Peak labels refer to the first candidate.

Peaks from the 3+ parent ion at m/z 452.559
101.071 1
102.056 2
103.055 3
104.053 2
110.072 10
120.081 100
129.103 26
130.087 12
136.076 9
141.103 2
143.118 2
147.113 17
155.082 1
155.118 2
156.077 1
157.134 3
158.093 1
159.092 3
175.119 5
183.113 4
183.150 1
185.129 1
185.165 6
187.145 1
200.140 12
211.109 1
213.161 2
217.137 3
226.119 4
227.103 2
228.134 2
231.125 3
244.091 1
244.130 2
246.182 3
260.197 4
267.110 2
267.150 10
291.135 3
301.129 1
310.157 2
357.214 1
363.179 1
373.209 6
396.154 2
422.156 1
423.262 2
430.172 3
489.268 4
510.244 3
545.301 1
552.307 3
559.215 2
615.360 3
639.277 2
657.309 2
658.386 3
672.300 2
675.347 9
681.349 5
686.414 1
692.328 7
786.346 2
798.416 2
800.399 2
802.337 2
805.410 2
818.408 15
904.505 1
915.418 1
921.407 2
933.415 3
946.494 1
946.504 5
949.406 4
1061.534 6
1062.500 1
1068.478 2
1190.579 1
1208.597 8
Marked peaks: 147.113 [y1 +K], 260.197 [y2 +L], 423.262 [y3 +Y], 552.307 [y4 +E], 681.349 [y5 +E], 818.408 [y6 +H], 946.494 [y7 +K], 1061.534 [y8 +D], 1208.597 [y9 +F], 933.415 [b7], 129.103 [y1-H2O], 130.087 [y1-NH3], 800.399 [y6-H2O], 1190.579 [y9-H2O], 267.150 [a2], 244.130 [int(DK)], 267.110 [int(HE)], 396.154 [int(HEE)], 422.156 [int(EEY)], 559.215 [int(HEEY)], 102.056 [immonium E], 110.072 [immonium H], 120.081 [immonium F], 136.076 [immonium Y]
Putative peptide: FFDKHEEYLK 99%
Formula: C65H90N14O18 | Monoisotopic mass: 1354.6558 Da | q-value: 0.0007 | Protein: Oligopeptide-binding protein OppA (oppA2, A0ABY3YZP0) | Position in protein: 195-204 | Organism: Streptomyces rimosus | Specificity: one end was not made by the enzyme | Stretches of unproven order: none

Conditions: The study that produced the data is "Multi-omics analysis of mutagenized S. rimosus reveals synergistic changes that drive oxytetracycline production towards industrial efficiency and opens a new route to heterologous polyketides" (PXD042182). Sample origin: Streptomyces rimosus subsp. rimosus. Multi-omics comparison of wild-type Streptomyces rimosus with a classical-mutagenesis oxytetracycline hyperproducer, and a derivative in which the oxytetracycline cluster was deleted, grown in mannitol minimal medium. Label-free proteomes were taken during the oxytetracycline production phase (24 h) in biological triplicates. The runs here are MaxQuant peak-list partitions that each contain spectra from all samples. Digestion enzyme: trypsin. Instrument for these spectra: Q Exactive HF. The software merged each recognised isotope cluster into one peak at charge 1.